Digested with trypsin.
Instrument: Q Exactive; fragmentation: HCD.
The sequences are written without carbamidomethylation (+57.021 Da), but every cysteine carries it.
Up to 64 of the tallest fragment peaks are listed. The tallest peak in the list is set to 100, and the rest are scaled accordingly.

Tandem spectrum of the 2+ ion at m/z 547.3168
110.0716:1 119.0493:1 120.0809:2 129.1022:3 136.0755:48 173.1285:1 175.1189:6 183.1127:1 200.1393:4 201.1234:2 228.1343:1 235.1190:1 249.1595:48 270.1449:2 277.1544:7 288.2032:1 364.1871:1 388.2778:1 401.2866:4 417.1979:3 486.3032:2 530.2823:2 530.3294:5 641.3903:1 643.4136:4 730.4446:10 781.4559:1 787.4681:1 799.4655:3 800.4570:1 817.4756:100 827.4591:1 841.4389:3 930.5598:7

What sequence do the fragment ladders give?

The neutral mass calculated from the precursor m/z 547.3168 and charge 2+ is 1092.619 Da.

y ladder, starting at 19.018 for water plus a proton, read from the C-terminus:
y1 175.1189: +156.1011 = R
y2 288.2032: +113.0843 = L/I
y3 401.2866: +113.0834 = L/I
y4 530.3294: +129.0428 = E
y5 643.4136: +113.0842 = L/I
y6 730.4446: +87.0310 = S
y7 817.4756: +87.0310 = S
y8 930.5598: +113.0842 = L/I
MH+ minus the last y ion: 163.07 = Y

Here is the b series, read from the N-terminus and starting from a proton (1.007):
b2 277.1544: +276.1471 = maybe L/I + Y; order not shown
b3 364.1871: +87.0327 = S

YISSLEILR matches; calculated mass 1092.618 Da. The ladders do not distinguish L from I.

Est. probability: 99%
Peak annotations: 175.1189: y(1) | 288.2032: y(2) | 401.2866: y(3) | 530.3294: y(4) | 643.4136: y(5) | 730.4446: y(6) | 817.4756: y(7) | 930.5598: y(8) | 277.1544: b(2) | 364.1871: b(3) | 799.4655: y(7)-H2O | 800.4570: y(7)-NH3 | 249.1595: a(2) | 173.1285: int. IS-CO | 183.1127: int. IS-H2O | 201.1234: int. IS | 417.1979: int. SSLE | 136.0755: Y immonium